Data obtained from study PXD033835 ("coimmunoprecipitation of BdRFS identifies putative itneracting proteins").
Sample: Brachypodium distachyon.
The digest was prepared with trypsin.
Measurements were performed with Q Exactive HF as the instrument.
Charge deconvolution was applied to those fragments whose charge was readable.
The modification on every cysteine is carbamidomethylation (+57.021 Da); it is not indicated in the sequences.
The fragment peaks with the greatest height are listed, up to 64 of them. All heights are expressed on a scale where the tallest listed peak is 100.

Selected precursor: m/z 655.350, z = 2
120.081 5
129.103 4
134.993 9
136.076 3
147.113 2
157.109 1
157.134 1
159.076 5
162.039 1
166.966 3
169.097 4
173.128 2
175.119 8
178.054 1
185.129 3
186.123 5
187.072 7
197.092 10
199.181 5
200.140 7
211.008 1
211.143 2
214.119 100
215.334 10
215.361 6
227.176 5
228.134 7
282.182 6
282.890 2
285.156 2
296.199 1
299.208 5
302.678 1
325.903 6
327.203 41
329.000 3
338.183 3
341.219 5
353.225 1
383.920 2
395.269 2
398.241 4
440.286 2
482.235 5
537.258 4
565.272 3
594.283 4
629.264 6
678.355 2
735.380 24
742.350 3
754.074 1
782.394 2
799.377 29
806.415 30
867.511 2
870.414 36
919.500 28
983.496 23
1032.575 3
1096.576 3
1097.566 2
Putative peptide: VNILAGLM[Oxidation]GSYR
Estimated confidence: 99%
Other candidates: n/a
PTMs: oxidation on M8 | Formula: C57H96N16O17S | Share of listed intensity explained: 77% | Bond coverage: 8 of 11 | Protein: Plastocyanin-like domain-containing protein (LOC100839694, I1HBL0) | Position in protein: 205-216 | Species: Brachypodium distachyon | Observed mass: 1308.685 Da | Stretches of unproven order: V1-N2, L7-M8, G9-S10
Marked peaks: 175.119 [y1] | 338.183 [y2] | 482.235 [y4] | 742.350 [y6] | 799.377 [y7] | 870.414 [y8] | 983.496 [y9] | 1096.576 [y10] | 214.119 [b2] | 327.203 [b3] | 440.286 [b4] | 157.109 [y1-H2O] | 565.272 [y5-CH4SO] | 678.355 [y6-CH4SO] | 735.380 [y7-CH4SO] | 806.415 [y8-CH4SO] | 919.500 [y9-CH4SO] | 197.092 [b2-NH3] | 186.123 [a2] | 299.208 [a3] | 157.134 [int(LA-CO)] | 185.129 [int(LA)] | 199.181 [int(IL-CO)] | 200.140 [int(NI-CO)] | 227.176 [int(IL)] | 228.134 [int(NI)] | 341.219 [int(NIL)] | 136.076 [Imm-Y]